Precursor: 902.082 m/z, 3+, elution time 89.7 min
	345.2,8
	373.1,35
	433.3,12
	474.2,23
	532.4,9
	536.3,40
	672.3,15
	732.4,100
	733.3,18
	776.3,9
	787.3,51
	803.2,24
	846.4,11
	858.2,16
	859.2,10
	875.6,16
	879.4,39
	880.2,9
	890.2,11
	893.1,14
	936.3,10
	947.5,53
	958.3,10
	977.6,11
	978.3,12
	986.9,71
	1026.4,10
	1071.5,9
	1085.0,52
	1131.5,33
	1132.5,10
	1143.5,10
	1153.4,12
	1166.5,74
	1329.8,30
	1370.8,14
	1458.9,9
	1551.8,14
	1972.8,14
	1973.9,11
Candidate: (+229.16)-GWAQMGSPSPC(+57.02)YGC(+57.02)GFPVYPTR [90%]
Elemental formula: C118[13C]4H175N30[15N]O33S3 | Monoisotopic mass: 2703.2235 Da | Explained intensity: 78% | Bonds covered: 9 of 21 | Measured neutral mass: 2703.224 Da | Residues the ladder does not order: G1-Q4, G6-S7, P8-S9, P10-Y12, G13-C14, G15-F16, P17-V18, P20-R22
Fragment matches: y3 373.1 | y4 536.3 | y6 732.4 | y8 936.3 | y10 1153.4 | y13 2+ 787.3 | b4 672.3 | b5 803.2 | b7 947.5 | b7 2+ 474.2 | b9 1131.5 | b12 1551.8 | b12 2+ 776.3 | b16 1972.8 | b16 2+ 986.9 | b18 2+ 1085.0 | b19 2+ 1166.5 | y7 or y15 2+ 879.4 | b16-H2O 2+ or b16-NH3 2+ 978.3 | b8-H2O or b17-H2O 2+ 1026.4 | y6 M+1 733.3 | b9 M+1 1132.5 | b16 M+1 1973.9

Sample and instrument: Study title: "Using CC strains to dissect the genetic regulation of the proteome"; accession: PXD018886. The material is from Mus musculus. Experimental condition: material: liver; strain: Collaborative Cross inbred strains (mixed); mixed: 10 Collaborative Cross mice of both sexes plus pooled reference channel. The peptides come from proteins digested with trypsin. Instrument = Orbitrap Fusion Lumos; fragmentation = CID. The fragment scans are low resolution (about ±0.5 m/z).